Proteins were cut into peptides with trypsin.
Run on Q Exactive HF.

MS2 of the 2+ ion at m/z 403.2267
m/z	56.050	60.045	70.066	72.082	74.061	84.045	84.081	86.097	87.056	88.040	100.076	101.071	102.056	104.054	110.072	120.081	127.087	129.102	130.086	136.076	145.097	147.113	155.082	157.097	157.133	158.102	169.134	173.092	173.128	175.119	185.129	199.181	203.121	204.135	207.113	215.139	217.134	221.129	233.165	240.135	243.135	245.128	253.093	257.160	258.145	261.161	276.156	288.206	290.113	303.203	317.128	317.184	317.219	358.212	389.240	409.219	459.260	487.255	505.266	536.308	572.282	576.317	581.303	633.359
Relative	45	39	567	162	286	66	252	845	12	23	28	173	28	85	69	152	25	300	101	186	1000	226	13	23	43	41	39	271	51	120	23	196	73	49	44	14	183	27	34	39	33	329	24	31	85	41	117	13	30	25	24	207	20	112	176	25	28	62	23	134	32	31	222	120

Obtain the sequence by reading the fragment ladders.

Neutral precursor mass: 804.439 Da, from m/z 403.2267 at charge 2+.

The y series is read from the C-terminus and starts from water plus a proton (19.018):
y1 147.113: +128.095 = K
y2 276.156: +129.043 = E
y3 389.240: +113.084 = L/I
y4 536.308: +147.068 = F
y5 633.359: +97.051 = P
From: last y ion; to: whole peptide (MH+); difference: 172.09 = a gap consistent with A + T

Combined: [172.09 Da]PFLEK. These steps give only the mass of each gap. Each L may be isoleucine.

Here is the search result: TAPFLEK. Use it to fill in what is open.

TA weighs 172.085, for the gap of 172.09.
Calculated mass 804.438 Da; observed 804.439 Da.

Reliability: strong
Peak identities:
145.097: a2
86.097: L/I immonium
70.066: P immonium
245.128: int PF
129.102: y1-18
74.061: a1
173.092: b2
84.081: K-17 immonium
147.113: y1
317.184: y5^2+
217.134: int PF-28
389.240: y3
120.081: F immonium
536.308: y4
633.359: y5
276.156: y2
358.212: int PFL
130.086: y1-17
258.145: y2-18
84.045: E-18 immonium
487.255: int PFLE
261.161: int FL
233.165: int FL-28
243.135: int LE
102.056: E immonium
215.139: int LE-28
155.082: b2-18